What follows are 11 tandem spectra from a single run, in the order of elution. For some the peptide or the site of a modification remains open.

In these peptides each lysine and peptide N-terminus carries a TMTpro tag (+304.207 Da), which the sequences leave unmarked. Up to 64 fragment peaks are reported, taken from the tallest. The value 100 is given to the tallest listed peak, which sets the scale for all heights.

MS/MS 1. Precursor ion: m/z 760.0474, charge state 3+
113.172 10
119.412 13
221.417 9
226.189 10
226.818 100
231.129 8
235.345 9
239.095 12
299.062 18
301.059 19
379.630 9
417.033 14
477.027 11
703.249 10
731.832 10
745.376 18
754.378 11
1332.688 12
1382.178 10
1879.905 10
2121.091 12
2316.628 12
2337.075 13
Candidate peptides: no reliable match

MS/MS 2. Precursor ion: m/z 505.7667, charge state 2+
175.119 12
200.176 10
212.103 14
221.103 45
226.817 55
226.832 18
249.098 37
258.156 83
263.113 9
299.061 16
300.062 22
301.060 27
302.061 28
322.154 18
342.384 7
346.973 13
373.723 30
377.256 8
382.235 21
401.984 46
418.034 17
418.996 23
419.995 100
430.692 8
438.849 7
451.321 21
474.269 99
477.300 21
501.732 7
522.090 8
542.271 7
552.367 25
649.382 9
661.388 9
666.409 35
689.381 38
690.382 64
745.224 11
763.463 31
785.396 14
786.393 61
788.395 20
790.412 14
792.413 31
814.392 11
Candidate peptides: unidentified

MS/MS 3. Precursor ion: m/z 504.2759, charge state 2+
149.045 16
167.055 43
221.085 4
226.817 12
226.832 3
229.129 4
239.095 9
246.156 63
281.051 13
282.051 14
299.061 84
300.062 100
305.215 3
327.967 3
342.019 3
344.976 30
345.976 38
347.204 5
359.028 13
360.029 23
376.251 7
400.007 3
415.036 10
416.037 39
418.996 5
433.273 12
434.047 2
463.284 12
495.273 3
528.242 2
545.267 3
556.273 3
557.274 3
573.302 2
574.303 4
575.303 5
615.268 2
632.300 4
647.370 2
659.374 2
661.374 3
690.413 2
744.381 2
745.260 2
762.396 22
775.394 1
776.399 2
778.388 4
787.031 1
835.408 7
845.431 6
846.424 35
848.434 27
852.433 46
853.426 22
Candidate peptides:
1. ASPSDAR (confidence 50%)
Fragment ions:
229.129 → y2-NH3
246.156 → y2
305.215 → intact tag
376.251 → b1
463.284 → b2
495.273 → precursor-H2O^2
528.242 → y5-NH3
545.267 → y5
615.268 → y6-NH3
632.300 → y6
647.370 → b4
744.381 → b5-H2O
762.396 → b5

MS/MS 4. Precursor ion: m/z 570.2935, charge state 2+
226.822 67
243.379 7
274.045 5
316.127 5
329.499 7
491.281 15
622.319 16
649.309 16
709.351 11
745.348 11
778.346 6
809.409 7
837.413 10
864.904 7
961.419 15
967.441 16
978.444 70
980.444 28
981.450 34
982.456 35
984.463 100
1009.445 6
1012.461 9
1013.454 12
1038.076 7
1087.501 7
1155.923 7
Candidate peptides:
1. GEMSQQR (confidence 85%)
Mods: only the fixed ones
Calculated monoisotopic mass: 1138.5725 Da
Source protein: Peptidase, M23/M37 family (nlpD, Q6MRC1)
Location: 69-75
Fragment ions:
491.281 → b2
622.319 → b3
649.309 → y5
709.351 → b4
778.346 → y6
837.413 → b5

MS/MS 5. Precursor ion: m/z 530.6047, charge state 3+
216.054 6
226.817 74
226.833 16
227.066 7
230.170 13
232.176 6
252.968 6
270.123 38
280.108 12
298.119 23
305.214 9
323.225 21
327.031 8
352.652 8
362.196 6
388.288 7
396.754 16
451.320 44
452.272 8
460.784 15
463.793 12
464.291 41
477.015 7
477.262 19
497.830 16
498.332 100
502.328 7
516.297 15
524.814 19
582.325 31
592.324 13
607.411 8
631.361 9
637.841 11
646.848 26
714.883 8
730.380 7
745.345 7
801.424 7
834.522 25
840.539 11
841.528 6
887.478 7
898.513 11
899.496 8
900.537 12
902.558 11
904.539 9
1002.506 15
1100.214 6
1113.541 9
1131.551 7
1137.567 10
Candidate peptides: no reliable match

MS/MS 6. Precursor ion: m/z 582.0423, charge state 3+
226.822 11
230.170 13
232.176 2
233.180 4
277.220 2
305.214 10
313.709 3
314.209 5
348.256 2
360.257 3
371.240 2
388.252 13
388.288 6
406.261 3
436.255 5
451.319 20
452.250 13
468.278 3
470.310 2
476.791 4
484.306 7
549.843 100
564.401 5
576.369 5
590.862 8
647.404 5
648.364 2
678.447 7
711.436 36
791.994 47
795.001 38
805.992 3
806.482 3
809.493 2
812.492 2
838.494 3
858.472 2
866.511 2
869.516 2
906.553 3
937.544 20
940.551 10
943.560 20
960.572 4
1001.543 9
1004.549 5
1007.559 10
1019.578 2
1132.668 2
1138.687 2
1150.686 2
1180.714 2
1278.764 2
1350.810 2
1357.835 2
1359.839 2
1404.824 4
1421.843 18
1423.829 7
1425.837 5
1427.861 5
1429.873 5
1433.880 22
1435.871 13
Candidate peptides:
1. TKEVNLK (confidence 90%)
Mods: only the fixed ones
Calculated monoisotopic mass: 1743.1076 Da
Source protein: Outer membrane efflux protein (tolC, Q6MP65)
Location: 46-52
Fragment ions:
305.214 → intact tag
406.261 → b1
451.319 → y1
484.306 → b3^2
564.401 → y2
576.369 → precursor-NH3^3
590.862 → b5^2
647.404 → b6^2
678.447 → y3
906.553 → y5
1180.714 → b5

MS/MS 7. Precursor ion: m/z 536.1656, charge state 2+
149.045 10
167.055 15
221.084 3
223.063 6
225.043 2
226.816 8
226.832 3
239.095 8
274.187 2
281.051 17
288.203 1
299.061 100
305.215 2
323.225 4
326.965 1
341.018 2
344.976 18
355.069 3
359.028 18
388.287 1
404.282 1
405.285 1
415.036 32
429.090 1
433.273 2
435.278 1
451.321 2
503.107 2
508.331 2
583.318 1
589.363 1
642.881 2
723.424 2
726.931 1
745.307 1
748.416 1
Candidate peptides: unassigned

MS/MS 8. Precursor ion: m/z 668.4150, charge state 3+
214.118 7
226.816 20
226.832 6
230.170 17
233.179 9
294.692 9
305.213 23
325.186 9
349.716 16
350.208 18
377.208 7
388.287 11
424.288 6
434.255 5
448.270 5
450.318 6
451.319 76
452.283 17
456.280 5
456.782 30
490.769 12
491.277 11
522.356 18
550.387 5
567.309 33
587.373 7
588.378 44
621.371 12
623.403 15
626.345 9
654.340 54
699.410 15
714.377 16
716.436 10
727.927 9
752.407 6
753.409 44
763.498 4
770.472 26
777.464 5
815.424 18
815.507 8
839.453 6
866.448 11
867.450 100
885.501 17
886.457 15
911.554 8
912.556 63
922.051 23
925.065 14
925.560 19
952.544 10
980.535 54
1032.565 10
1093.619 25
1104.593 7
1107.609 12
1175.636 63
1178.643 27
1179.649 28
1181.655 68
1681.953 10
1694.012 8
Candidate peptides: unknown
A peptide near this m/z would explain some peaks: EGYVNLLPVQHK (3+), giving y1 451.319, b2 491.277, y2 588.378, b3 654.340, y3 716.436, b4 753.409, y4 815.507, b5 867.450, y5 912.556, b6 980.535, b7 1093.619

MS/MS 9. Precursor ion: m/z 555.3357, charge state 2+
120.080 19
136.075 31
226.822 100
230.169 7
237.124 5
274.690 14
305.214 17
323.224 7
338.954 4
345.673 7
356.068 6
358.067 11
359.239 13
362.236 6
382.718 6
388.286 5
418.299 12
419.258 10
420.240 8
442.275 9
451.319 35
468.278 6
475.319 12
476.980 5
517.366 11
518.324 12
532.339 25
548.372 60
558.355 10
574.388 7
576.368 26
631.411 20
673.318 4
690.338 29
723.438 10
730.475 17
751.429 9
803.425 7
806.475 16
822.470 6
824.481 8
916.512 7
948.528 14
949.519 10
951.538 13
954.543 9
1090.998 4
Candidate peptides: none found

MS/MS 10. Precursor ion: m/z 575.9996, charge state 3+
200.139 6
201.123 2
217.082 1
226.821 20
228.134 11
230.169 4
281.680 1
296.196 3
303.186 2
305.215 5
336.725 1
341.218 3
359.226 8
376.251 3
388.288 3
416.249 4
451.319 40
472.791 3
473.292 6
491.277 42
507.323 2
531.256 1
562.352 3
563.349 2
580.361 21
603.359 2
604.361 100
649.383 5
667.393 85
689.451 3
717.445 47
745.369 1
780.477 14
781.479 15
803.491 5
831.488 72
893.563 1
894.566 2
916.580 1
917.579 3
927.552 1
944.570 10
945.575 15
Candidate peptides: no confident match

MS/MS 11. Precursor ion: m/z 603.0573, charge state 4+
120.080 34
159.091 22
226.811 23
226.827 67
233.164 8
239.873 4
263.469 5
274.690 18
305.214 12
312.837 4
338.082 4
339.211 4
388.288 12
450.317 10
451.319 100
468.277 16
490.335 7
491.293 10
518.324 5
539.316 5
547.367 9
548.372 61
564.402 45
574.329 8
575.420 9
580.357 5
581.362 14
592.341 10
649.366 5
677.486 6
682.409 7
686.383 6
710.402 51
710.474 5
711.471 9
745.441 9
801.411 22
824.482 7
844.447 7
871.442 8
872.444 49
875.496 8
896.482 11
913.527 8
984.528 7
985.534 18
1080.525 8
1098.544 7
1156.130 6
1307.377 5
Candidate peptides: no confident match
A peptide near this m/z would explain some peaks: FSFDAIFEPK (3+), giving y1 451.319, b2 539.316, y2 548.372, b3 686.383, b4 801.411, y4 824.482, b5 872.444, b6 985.534

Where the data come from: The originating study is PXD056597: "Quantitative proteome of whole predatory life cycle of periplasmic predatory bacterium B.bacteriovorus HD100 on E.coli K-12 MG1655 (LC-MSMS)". The sample originates from Bdellovibrio bacteriovorus HD100. The sample: strain: HD100 and K-12 MG1655; material: cell pellet; genotype: wild type; medium: Ca/HEPES buffer. Digestion of the proteins employed trypsin. The experiment used Orbitrap Fusion Lumos as its mass spectrometer.